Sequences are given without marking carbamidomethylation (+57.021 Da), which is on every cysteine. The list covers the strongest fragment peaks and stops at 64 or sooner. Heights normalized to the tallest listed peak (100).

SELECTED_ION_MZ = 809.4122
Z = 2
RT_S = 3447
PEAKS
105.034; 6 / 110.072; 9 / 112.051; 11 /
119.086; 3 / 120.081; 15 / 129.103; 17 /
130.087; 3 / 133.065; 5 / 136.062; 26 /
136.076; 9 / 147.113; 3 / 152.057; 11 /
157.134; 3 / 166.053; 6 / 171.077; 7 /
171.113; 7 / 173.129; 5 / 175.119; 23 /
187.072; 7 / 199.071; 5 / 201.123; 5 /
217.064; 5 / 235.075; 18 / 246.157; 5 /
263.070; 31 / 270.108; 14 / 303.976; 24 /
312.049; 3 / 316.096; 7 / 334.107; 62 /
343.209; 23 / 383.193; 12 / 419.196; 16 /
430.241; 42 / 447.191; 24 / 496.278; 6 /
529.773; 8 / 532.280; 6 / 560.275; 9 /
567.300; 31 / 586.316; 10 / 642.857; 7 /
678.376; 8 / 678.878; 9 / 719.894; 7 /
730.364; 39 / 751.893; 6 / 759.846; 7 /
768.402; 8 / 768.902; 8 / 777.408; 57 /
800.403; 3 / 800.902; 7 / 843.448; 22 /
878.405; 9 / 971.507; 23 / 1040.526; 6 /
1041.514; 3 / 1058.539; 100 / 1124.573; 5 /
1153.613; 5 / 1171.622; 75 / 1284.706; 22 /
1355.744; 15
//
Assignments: y1 (175.119), y2 (246.157), y3 (343.209), y4 (430.241), y5 (567.300), y6 (730.364), y7 (843.448), y8 (971.507), y9 (1058.539), y9²⁺ (529.773), y10 (1171.622), y10²⁺ (586.316), y11 (1284.706), y11²⁺ (642.857), y12 (1355.744), y12²⁺ (678.376), y13²⁺ (751.893), b2 (263.070), b3 (334.107), b4 (447.191), b5 (560.275), y9-H2O (1040.526), y9-NH3 (1041.514), y10-H2O (1153.613), y13-CH4SO²⁺ (719.894), b2-CH4SO (199.071), b3-CH4SO (270.108), b3-H2O (316.096), b4-CH4SO (383.193), b5-CH4SO (496.278), b10-CH4SO (1124.573), a2 (235.075), a4 (419.196), a5 (532.280), precursor-CH4SO²⁺ (777.408), precursor-H2O²⁺ (800.403), internal LS-CO (173.129), internal LS (201.123), immonium H (110.072), immonium Y (136.076), y12²⁺ 13C (678.878)
Ranking:
1. N[Deamidated]M[Oxidation]ALLSQLYHSPAR, near certain
Error: +7.3 ppm
Share of listed intensity explained: 80%
Cleavages seen: 13 of 13
Protein match: ELAV-like protein 1 (Elavl1, P70372)
Protein positions: 192-205
Organism: Mus musculus

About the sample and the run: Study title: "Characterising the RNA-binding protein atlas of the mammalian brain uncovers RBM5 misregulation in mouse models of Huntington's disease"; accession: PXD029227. The sample is from Mus musculus. Conditions of this sample: material: brain hemisphere dissociated cells; genotype: wild type (R6/2 littermate); treatment: UV cross-linked (254 nm); extract: oligo(dT) pull-down of RNA-bound peptides; method: Q Exactive HF, C18 nanoLC, DDA. Digestion enzyme: trypsin. Peptide fragmentation: HCD.